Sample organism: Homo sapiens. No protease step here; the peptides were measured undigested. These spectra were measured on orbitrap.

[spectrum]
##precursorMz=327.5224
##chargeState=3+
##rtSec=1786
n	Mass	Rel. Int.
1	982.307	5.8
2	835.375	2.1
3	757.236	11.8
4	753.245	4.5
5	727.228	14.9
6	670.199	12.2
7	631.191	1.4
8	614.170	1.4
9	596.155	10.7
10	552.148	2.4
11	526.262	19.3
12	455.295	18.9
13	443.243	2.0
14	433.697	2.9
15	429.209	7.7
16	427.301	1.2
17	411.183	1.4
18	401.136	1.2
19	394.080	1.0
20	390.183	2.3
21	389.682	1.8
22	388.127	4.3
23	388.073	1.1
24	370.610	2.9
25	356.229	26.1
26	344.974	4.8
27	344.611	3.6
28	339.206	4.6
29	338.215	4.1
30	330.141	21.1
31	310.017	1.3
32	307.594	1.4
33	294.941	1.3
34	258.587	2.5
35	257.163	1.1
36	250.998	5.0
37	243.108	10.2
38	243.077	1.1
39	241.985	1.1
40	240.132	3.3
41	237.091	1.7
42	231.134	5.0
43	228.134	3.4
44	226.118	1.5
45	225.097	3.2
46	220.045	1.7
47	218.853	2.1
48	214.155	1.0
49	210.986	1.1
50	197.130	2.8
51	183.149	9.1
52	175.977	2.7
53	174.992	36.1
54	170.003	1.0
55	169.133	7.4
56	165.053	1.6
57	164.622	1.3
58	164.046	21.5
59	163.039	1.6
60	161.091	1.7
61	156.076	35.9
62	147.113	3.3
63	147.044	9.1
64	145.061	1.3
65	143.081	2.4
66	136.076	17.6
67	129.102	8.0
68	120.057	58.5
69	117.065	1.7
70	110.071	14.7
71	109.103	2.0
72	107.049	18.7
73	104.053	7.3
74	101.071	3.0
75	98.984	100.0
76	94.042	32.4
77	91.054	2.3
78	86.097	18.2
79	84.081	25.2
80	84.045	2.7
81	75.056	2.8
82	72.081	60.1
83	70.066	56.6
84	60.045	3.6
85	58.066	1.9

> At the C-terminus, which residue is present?
Histidine [H].

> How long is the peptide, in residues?
It has 9 residues.

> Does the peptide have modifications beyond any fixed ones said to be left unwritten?
Modifications to report: none.

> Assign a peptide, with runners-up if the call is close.
KQVVPVSSH
Probability correct: 99%

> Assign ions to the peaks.
ion	m/z
y1	156.076
y2	243.108
y3	330.141
y4	429.209
y5	526.262
b2	257.163
b3	356.229
b4	455.295
y2-H2O	225.097
b2-NH3	240.132
b3-H2O	338.215
b3-NH3	339.206
a4	427.301
imm. S	60.045
imm. P	70.066
imm. V	72.081
imm. Q-NH3	84.045
imm. K-NH3	84.081
imm. Q	101.071
imm. H	110.071

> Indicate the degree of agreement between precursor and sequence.
Computed m/z 327.5223, giving +0.3 ppm error.